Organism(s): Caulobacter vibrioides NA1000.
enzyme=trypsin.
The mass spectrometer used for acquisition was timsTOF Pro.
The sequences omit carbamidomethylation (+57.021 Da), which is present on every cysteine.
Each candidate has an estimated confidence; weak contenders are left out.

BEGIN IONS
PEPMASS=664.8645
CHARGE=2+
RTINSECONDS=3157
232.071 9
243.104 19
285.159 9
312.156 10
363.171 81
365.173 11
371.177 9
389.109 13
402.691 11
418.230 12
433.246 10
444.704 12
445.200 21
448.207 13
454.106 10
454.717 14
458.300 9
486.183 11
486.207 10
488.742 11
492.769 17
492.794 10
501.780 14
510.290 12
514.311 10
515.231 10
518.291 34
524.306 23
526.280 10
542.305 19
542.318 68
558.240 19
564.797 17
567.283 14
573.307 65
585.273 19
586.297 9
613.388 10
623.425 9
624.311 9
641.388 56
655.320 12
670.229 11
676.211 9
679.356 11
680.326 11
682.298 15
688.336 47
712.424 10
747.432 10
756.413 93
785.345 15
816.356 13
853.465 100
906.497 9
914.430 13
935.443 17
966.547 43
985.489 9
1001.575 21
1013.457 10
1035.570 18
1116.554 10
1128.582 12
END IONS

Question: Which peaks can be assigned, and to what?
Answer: 363.171 -> y3 +CAL, 573.307 -> y5 +PI, 688.336 -> y6 +D, 1116.554 -> y10, 542.318 -> b5, 641.388 -> b6 +V, 756.413 -> b7 +D, 853.465 -> b8 +P, 966.547 -> b9 +I, 524.306 -> b5-H2O, 613.388 -> a6, 312.156 -> int. VDP, 371.177 -> int. PIC

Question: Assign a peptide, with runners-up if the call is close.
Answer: VIVTEVDPICAL 90%

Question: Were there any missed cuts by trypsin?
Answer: Count: 0.

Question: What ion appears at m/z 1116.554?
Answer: Ion: y10. m/z: 1116.554. Corresponds to the last 10 residues (VTEVDPICAL), charge 1+.

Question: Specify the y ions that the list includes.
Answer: y3, y5, y6 and y10.